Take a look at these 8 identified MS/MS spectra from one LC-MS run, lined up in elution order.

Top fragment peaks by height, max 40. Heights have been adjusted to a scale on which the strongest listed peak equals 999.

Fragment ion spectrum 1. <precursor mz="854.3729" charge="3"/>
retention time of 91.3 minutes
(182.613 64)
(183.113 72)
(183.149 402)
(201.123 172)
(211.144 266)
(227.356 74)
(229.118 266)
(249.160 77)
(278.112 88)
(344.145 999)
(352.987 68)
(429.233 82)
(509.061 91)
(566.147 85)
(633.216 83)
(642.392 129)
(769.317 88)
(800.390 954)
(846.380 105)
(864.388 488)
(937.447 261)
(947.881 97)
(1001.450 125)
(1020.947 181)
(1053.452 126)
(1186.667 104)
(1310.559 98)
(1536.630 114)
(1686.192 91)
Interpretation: IDDLPLYNQDDEEHPTESM(ox)QR
Chance of being right: 0.90
Molecular formula: C106H161N29O43S; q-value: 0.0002; Order not fixed by the main ion series: I1-D2, L4-L6, Y7-E13, P15-R21
Fragment assignments:
(182.613 64) "n/a"
(183.113 72) "n/a"
(183.149 402) "n/a"
(201.123 172) "a2"
(211.144 266) "n/a"
(227.356 74) "n/a"
(229.118 266) "b2"
(249.160 77) "n/a"
(278.112 88) "n/a"
(344.145 999) "b3"
(352.987 68) "n/a"
(429.233 82) "n/a"
(509.061 91) "n/a"
(566.147 85) "n/a"
(633.216 83) "n/a"
(642.392 129) "n/a"
(769.317 88) "n/a"
(800.390 954) "y7-CH4SO"
(846.380 105) "y7-H2O"
(864.388 488) "y7"
(937.447 261) "y8-CH4SO"
(947.881 97) "y15 2+"
(1001.450 125) "y8"
(1020.947 181) "n/a"
(1053.452 126) "n/a"
(1186.667 104) "n/a"
(1310.559 98) "y11-CH4SO"
(1536.630 114) "n/a"
(1686.192 91) "n/a"

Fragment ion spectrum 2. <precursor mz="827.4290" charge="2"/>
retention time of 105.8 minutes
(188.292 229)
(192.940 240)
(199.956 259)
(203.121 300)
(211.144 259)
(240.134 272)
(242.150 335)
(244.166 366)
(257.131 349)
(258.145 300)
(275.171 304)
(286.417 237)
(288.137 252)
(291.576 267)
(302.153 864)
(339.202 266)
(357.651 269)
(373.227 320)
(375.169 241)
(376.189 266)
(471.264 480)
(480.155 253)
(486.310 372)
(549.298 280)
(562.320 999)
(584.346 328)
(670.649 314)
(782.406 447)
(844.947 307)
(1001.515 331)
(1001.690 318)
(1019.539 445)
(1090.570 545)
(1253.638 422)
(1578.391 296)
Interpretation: IGMVYATQEVSSIQK
Chance of being right: 0.90
Molecular formula: C72H120N18O24S; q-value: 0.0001; Order not fixed by the main ion series: I1-M3, T7-V10, S11-I13, Q14-K15
Fragment assignments:
(188.292 229) "n/a"
(192.940 240) "n/a"
(199.956 259) "n/a"
(203.121 300) "n/a"
(211.144 259) "n/a"
(240.134 272) "n/a"
(242.150 335) "n/a"
(244.166 366) "n/a"
(257.131 349) "n/a"
(258.145 300) "y2-NH3"
(275.171 304) "y2"
(286.417 237) "n/a"
(288.137 252) "int. GMV"
(291.576 267) "n/a"
(302.153 864) "b3"
(339.202 266) "n/a"
(357.651 269) "n/a"
(373.227 320) "n/a"
(375.169 241) "n/a"
(376.189 266) "n/a"
(471.264 480) "n/a"
(480.155 253) "n/a"
(486.310 372) "n/a"
(549.298 280) "n/a"
(562.320 999) "y5"
(584.346 328) "n/a"
(670.649 314) "n/a"
(782.406 447) "n/a"
(844.947 307) "n/a"
(1001.515 331) "y9-H2O"
(1001.690 318) "n/a"
(1019.539 445) "y9"
(1090.570 545) "y10"
(1253.638 422) "y11"
(1578.391 296) "n/a"

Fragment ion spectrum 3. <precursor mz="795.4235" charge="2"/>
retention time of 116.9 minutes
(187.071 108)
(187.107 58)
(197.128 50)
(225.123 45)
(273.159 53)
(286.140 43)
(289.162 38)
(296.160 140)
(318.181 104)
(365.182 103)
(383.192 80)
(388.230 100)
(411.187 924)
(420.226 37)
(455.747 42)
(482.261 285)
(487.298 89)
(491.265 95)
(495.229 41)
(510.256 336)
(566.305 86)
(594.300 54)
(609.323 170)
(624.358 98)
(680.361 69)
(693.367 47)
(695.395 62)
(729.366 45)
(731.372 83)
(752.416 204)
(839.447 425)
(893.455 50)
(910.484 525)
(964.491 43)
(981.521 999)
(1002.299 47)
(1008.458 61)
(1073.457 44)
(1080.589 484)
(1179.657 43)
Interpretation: (pyro)-QIADVVAASGAHVVNR
Chance of being right: 0.99
Molecular formula: C68H112N22O22; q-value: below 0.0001; Order not fixed by the main ion series: Q1-I2, N15-R16
Fragment assignments:
(187.071 108) "int. AD"
(187.107 58) "n/a"
(197.128 50) "a2"
(225.123 45) "b2"
(273.159 53) "n/a"
(286.140 43) "int. ADV"
(289.162 38) "y2"
(296.160 140) "b3"
(318.181 104) "n/a"
(365.182 103) "n/a"
(383.192 80) "a4"
(388.230 100) "y3"
(411.187 924) "b4"
(420.226 37) "y8 2+"
(455.747 42) "y9 2+"
(482.261 285) "y10-H2O 2+"
(487.298 89) "y4"
(491.265 95) "y10 2+"
(495.229 41) "n/a"
(510.256 336) "b5"
(566.305 86) "n/a"
(594.300 54) "n/a"
(609.323 170) "b6"
(624.358 98) "y5"
(680.361 69) "b7"
(693.367 47) "n/a"
(695.395 62) "y6"
(729.366 45) "n/a"
(731.372 83) "n/a"
(752.416 204) "y7"
(839.447 425) "y8"
(893.455 50) "y9-NH3"
(910.484 525) "y9"
(964.491 43) "y10-NH3"
(981.521 999) "y10"
(1002.299 47) "n/a"
(1008.458 61) "n/a"
(1073.457 44) "n/a"
(1080.589 484) "y11"
(1179.657 43) "y12"

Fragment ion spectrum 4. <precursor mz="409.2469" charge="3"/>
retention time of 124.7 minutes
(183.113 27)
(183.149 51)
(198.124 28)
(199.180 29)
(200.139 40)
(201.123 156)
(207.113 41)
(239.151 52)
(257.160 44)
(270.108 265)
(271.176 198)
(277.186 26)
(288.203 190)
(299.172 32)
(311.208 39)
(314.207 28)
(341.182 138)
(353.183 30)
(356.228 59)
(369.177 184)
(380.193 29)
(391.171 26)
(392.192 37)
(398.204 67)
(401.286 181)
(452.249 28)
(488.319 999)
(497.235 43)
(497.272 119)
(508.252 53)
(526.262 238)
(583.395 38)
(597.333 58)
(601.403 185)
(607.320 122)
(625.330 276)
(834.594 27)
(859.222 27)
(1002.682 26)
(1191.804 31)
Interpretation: GAKPGDVLSILR
Chance of being right: 0.99
Molecular formula: C54H96N16O16; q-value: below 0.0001; Order not fixed by the main ion series: G1-K3, P4-D6, L11-R12
Fragment assignments:
(183.113 27) "int. LS-H2O"
(183.149 51) "n/a"
(198.124 28) "n/a"
(199.180 29) "n/a"
(200.139 40) "int. AK"
(201.123 156) "int. LS"
(207.113 41) "n/a"
(239.151 52) "b3-H2O"
(257.160 44) "b3"
(270.108 265) "int. PGD"
(271.176 198) "y2-NH3"
(277.186 26) "n/a"
(288.203 190) "y2"
(299.172 32) "n/a"
(311.208 39) "n/a"
(314.207 28) "int. LSI"
(341.182 138) "n/a"
(353.183 30) "n/a"
(356.228 59) "n/a"
(369.177 184) "int. PGDV"
(380.193 29) "n/a"
(391.171 26) "n/a"
(392.192 37) "n/a"
(398.204 67) "int. KPGD"
(401.286 181) "y3"
(452.249 28) "n/a"
(488.319 999) "y4"
(497.235 43) "n/a"
(497.272 119) "n/a"
(508.252 53) "b6-H2O"
(526.262 238) "b6"
(583.395 38) "y5-H2O"
(597.333 58) "a7"
(601.403 185) "y5"
(607.320 122) "b7-H2O"
(625.330 276) "b7"
(834.594 27) "n/a"
(859.222 27) "n/a"
(1002.682 26) "n/a"
(1191.804 31) "n/a"

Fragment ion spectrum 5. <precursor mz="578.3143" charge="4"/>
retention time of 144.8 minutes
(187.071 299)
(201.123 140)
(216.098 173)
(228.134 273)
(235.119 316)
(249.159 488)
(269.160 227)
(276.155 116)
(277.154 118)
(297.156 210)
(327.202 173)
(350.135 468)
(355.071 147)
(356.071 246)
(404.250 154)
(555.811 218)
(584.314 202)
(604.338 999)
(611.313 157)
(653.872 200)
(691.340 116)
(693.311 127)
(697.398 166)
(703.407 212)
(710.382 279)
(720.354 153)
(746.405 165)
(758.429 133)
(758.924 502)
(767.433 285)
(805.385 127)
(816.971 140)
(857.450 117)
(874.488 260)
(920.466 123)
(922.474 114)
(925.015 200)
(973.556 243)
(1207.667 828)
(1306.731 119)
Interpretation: GEYLGGTVQVVPHVIDEIKEK
Chance of being right: 0.99
Molecular formula: C104H168N26O33; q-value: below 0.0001; Order not fixed by the main ion series: G1-E2, L4-T7, I15-I18, E20-K21
Fragment assignments:
(187.071 299) "b2"
(201.123 140) "int. TV"
(216.098 173) "int. GGT"
(228.134 273) "int. VQ"
(235.119 316) "int. PH"
(249.159 488) "int. YL-CO"
(269.160 227) "n/a"
(276.155 116) "y2"
(277.154 118) "int. YL"
(297.156 210) "n/a"
(327.202 173) "int. VQV"
(350.135 468) "b3"
(355.071 147) "n/a"
(356.071 246) "n/a"
(404.250 154) "y3"
(555.811 218) "y9 2+"
(584.314 202) "n/a"
(604.338 999) "y10 2+"
(611.313 157) "n/a"
(653.872 200) "y11 2+"
(691.340 116) "int. PHVIDE"
(693.311 127) "n/a"
(697.398 166) "n/a"
(703.407 212) "y12 2+"
(710.382 279) "n/a"
(720.354 153) "n/a"
(746.405 165) "n/a"
(758.429 133) "y13-H2O 2+"
(758.924 502) "y13-NH3 2+"
(767.433 285) "y13 2+"
(805.385 127) "n/a"
(816.971 140) "y14 2+"
(857.450 117) "n/a"
(874.488 260) "y7"
(920.466 123) "n/a"
(922.474 114) "n/a"
(925.015 200) "n/a"
(973.556 243) "y8"
(1207.667 828) "y10"
(1306.731 119) "y11"
Probable co-eluting peptide: RQAIDLITVSEELSR, charge 3, m/z 577.32; its peaks: 584.314 b5; 697.398 b6; 720.354 y6; 920.466 y8

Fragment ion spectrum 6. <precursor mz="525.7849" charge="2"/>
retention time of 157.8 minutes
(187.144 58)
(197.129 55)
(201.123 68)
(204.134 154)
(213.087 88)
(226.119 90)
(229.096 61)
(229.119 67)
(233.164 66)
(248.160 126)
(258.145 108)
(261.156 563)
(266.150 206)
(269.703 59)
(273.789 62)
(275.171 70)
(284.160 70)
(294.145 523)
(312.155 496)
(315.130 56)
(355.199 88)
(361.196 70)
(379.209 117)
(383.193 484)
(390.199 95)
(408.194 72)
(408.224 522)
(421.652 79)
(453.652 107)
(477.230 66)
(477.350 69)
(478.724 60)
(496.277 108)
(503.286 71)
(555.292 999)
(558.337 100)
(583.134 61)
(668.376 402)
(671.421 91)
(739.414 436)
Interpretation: (pyro)-QTVALFFGGK
Chance of being right: 0.99
Molecular formula: C51H75N11O13; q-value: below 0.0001; Order not fixed by the main ion series: Q1-T2, G9-K10
Fragment assignments:
(187.144 58) "n/a"
(197.129 55) "n/a"
(201.123 68) "int. TV"
(204.134 154) "y2"
(213.087 88) "b2"
(226.119 90) "n/a"
(229.096 61) "n/a"
(229.119 67) "n/a"
(233.164 66) "n/a"
(248.160 126) "n/a"
(258.145 108) "n/a"
(261.156 563) "y3"
(266.150 206) "n/a"
(269.703 59) "n/a"
(273.789 62) "n/a"
(275.171 70) "n/a"
(284.160 70) "a3"
(294.145 523) "b3-H2O"
(312.155 496) "b3"
(315.130 56) "n/a"
(355.199 88) "a4"
(361.196 70) "n/a"
(379.209 117) "n/a"
(383.193 484) "b4"
(390.199 95) "n/a"
(408.194 72) "n/a"
(408.224 522) "y4"
(421.652 79) "n/a"
(453.652 107) "n/a"
(477.230 66) "n/a"
(477.350 69) "n/a"
(478.724 60) "n/a"
(496.277 108) "b5"
(503.286 71) "n/a"
(555.292 999) "y5"
(558.337 100) "n/a"
(583.134 61) "n/a"
(668.376 402) "y6"
(671.421 91) "n/a"
(739.414 436) "y7"

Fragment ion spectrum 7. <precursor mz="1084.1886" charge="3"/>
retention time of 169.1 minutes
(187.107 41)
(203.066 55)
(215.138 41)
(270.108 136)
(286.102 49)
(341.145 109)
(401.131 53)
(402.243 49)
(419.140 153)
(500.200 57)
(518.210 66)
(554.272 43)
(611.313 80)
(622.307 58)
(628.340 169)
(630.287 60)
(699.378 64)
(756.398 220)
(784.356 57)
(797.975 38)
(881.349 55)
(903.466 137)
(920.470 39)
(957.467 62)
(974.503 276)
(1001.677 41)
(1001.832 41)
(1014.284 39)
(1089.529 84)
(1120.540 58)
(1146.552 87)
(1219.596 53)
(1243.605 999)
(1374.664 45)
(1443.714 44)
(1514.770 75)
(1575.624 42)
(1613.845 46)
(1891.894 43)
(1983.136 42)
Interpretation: DSTDVAEYLLTEHYVATVPGDAFGAPENLR
Chance of being right: 0.99
Molecular formula: C144H216N36O50; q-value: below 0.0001; Order not fixed by the main ion series: D1-S2, T3-D4, A6-Y8, L9-V15, T17-V18, P26-E27, N28-R30
Fragment assignments:
(187.107 41) "n/a"
(203.066 55) "b2"
(215.138 41) "int. LT"
(270.108 136) "int. PGD"
(286.102 49) "b3-H2O"
(341.145 109) "int. PEN"
(401.131 53) "b4-H2O"
(402.243 49) "y3"
(419.140 153) "b4"
(500.200 57) "b5-H2O"
(518.210 66) "b5"
(554.272 43) "n/a"
(611.313 80) "y5-NH3"
(622.307 58) "y12 2+"
(628.340 169) "y5"
(630.287 60) "n/a"
(699.378 64) "y6"
(756.398 220) "y7"
(784.356 57) "n/a"
(797.975 38) "n/a"
(881.349 55) "b8"
(903.466 137) "y8"
(920.470 39) "n/a"
(957.467 62) "n/a"
(974.503 276) "y9"
(1001.677 41) "n/a"
(1001.832 41) "n/a"
(1014.284 39) "n/a"
(1089.529 84) "y10"
(1120.540 58) "y21-NH3 2+"
(1146.552 87) "y11"
(1219.596 53) "n/a"
(1243.605 999) "y12"
(1374.664 45) "n/a"
(1443.714 44) "y14"
(1514.770 75) "y15"
(1575.624 42) "n/a"
(1613.845 46) "n/a"
(1891.894 43) "n/a"
(1983.136 42) "n/a"

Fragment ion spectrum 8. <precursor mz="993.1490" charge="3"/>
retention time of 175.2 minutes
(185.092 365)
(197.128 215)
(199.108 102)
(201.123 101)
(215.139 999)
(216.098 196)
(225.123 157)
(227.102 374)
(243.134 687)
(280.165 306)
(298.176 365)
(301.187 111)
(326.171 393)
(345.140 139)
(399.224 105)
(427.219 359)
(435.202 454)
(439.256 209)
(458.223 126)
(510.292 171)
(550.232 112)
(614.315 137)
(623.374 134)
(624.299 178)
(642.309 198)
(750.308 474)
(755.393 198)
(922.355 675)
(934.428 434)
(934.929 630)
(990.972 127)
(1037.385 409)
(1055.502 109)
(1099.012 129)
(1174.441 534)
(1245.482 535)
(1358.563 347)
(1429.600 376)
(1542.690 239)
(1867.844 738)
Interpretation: EILPSLESGAIPEVLALAHDGDAEDMER
Chance of being right: 0.90
Molecular formula: C127H205N33O47S; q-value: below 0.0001; Order not fixed by the main ion series: E1-I2, L3-A10, P12-V14, G21-D22, A23-E24, M26-R28
Fragment assignments:
(185.092 365) "int. PS"
(197.128 215) "n/a"
(199.108 102) "int. PE-CO"
(201.123 101) "int. SL"
(215.139 999) "a2"
(216.098 196) "int. SGA"
(225.123 157) "b2-H2O"
(227.102 374) "int. PE"
(243.134 687) "b2"
(280.165 306) "int. LPS-H2O"
(298.176 365) "int. LPS"
(301.187 111) "n/a"
(326.171 393) "int. PEV"
(345.140 139) "int. ESGA"
(399.224 105) "n/a"
(427.219 359) "int. PSLE"
(435.202 454) "y3"
(439.256 209) "int. IPEV"
(458.223 126) "n/a"
(510.292 171) "int. PEVLA"
(550.232 112) "y4"
(614.315 137) "n/a"
(623.374 134) "int. PEVLAL"
(624.299 178) "n/a"
(642.309 198) "n/a"
(750.308 474) "y6"
(755.393 198) "n/a"
(922.355 675) "y8"
(934.428 434) "y17 2+"
(934.929 630) "y17 2+ 13C"
(990.972 127) "y18 2+"
(1037.385 409) "y9"
(1055.502 109) "n/a"
(1099.012 129) "n/a"
(1174.441 534) "y10"
(1245.482 535) "y11"
(1358.563 347) "y12"
(1429.600 376) "y13"
(1542.690 239) "y14"
(1867.844 738) "y17"

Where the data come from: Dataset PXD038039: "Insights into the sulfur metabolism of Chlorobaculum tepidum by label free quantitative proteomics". The sample analysed here came from Chlorobaculum tepidum TLS. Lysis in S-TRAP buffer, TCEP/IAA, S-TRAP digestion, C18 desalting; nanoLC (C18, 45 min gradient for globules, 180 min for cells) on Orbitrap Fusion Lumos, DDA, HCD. Conditions of this sample: material: whole cell lysate; time: 20 hours post incubation. Peptides were generated by digestion with trypsin. Fragmentation technique: HCD.